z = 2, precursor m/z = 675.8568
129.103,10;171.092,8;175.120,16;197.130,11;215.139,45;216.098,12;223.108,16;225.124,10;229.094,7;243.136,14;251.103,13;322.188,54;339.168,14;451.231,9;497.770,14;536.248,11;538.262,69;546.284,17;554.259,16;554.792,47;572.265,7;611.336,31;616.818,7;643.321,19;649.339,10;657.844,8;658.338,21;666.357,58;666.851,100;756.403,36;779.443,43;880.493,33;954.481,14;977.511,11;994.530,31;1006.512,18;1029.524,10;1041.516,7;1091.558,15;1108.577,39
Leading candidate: ELNNTLKSEFR
Confidence: confident
Elemental formula: C58H95N17O20 | Error: +3.8 ppm | Share of listed intensity explained: 79% | Bonds covered: 10 of 10 | Source protein: Proline--tRNA ligase (proS, Q6LZD3) | Taxon: Methanococcus maripaludis | Observed mass: 1349.699 Da
Annotated peaks:
| m/z | ion |
|---|---|
| 175.120 | y(1) |
| 215.139 | a(2) |
| 216.098 | int(NT) |
| 225.124 | b(2)-H2O |
| 229.094 | int(NN) |
| 243.136 | b(2) |
| 322.188 | y(2) |
| 339.168 | b(3)-H2O |
| 451.231 | y(3) |
| 497.770 | y(8)²⁺ |
| 538.262 | y(4) |
| 546.284 | y(9)-NH3²⁺ |
| 554.259 | b(5)-H2O |
| 554.792 | y(9)²⁺ |
| 572.265 | b(5) |
| 611.336 | y(10)²⁺ |
| 649.339 | y(5)-NH3 |
| 666.357 | y(5) |
| 666.851 | prec-H2O²⁺ |
| 779.443 | y(6) |
| 880.493 | y(7) |
| 977.511 | y(8)-NH3 |
| 994.530 | y(8) |
| 1029.524 | b(9) |
| 1091.558 | y(9)-NH3 |
| 1108.577 | y(9) |

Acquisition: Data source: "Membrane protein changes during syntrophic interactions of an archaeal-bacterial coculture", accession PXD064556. Organisms in this study: Nitratidesulfovibrio vulgaris str. Hildenborough and Methanococcus maripaludis S2. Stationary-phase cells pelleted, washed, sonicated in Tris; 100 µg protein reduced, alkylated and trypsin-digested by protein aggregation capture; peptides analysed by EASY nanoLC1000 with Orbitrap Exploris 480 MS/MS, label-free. Protein cleavage by trypsin. Spectra were recorded on Orbitrap Exploris 480 using HCD fragmentation.